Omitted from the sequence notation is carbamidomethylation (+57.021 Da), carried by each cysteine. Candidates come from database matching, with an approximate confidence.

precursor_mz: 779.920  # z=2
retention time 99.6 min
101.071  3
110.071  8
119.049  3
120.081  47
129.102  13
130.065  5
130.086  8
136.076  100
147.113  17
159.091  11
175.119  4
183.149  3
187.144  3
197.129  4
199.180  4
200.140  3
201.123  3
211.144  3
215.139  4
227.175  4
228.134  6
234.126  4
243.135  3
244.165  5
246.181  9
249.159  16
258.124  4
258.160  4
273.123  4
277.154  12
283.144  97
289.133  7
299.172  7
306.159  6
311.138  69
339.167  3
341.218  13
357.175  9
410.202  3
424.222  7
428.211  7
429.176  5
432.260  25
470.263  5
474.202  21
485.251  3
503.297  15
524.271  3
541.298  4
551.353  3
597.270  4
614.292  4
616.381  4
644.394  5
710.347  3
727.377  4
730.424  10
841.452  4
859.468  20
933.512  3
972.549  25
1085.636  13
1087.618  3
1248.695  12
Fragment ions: {"immonium F": 120.08, "y1-H2O": 129.10, "y1-NH3": 130.09, "immonium Y": 136.08, "y1": 147.11, "immonium W": 159.09, "internal-LL-CO": 199.18, "internal-NL-CO": 200.14, "internal-LE-CO": 215.14, "internal-LL": 227.18, "internal-NL": 228.13, "internal-LE": 243.14, "y2": 246.18, "internal-YL-CO": 249.16, "internal-AW": 258.12, "internal-YL": 277.15, "a2": 283.14, "internal-NLA": 299.17, "b2": 311.14, "internal-LEN-H2O": 339.17, "internal-LEN": 357.18, "internal-FYL": 424.22, "internal-ENLA": 428.21, "y3": 432.26, "internal-LLEN": 470.26, "b3": 474.20, "internal-NLAW": 485.25, "y4": 503.30, "y5": 616.38, "y6": 730.42, "y7-H2O": 841.45, "y7": 859.47, "y8": 972.55, "y9": 1085.64, "y10": 1248.70}
First choice: YFYLLENLAWVK
How sure: 50%
Alternative assignments: YFYLLENIAWVK (50%)
The I/L forms fit the peaks equally well.
Observed mass: 1557.825 Da

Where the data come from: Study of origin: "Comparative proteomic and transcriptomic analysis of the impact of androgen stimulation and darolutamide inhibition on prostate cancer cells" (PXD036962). The sample material stems from Homo sapiens. The protein sample was treated with trypsin for digestion. Instrument used: Q Exactive Plus. Fragmentation used: HCD.